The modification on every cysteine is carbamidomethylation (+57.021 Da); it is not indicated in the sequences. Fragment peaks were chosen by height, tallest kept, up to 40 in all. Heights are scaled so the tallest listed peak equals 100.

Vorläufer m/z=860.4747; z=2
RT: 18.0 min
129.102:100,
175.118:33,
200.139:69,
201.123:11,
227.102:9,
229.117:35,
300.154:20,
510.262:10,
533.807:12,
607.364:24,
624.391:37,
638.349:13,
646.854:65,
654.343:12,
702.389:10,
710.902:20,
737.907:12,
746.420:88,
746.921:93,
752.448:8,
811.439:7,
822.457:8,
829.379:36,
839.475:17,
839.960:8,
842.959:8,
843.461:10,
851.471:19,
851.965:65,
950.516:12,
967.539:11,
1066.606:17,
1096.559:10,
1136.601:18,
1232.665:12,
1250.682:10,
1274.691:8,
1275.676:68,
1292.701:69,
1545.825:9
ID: VEAKPEVQSQPPRVR
Probability correct: 0.99
Calculated mass: 1718.9428 Da
Intensity explained: 79%
Bonds covered: 9 of 14
Protein match: Ras GTPase-activating protein-binding protein 2 (G3BP2, Q9UN86)
Position in protein: 278-292
Species: Homo sapiens
Order not fixed by the main ion series: V1-E2, P5-E6, P11-V14
Fragment assignments: {"y1": 175.118, "y5": 624.391, "y6": 752.448, "y7": 839.475, "y8": 967.539, "y9": 1066.606, "y9^2+": 533.807, "y11": 1292.701, "y11^2+": 646.854, "y12^2+": 710.902, "y13^2+": 746.420, "b2": 229.117, "b3": 300.154, "b6": 654.343, "b10": 1096.559, "b14": 1545.825, "y5-17": 607.364, "y7-17": 822.457, "y8-17": 950.516, "y11-18": 1274.691, "y11-17": 1275.676, "y12-17^2+": 702.389, "y13-17^2+": 737.907, "a2": 201.123, "parent-18^2+": 851.471, "parent-17^2+": 851.965, "internal AK": 200.139, "internal PE": 227.102, "y13^2+ isotope": 746.921}

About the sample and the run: The sample was taken from Homo sapiens. Sample details: strain: HEK293; material: cells; extract: total proteome; method: SILAC labelling; fraction: 11. Digest: trypsin. Fragmentation mode: HCD.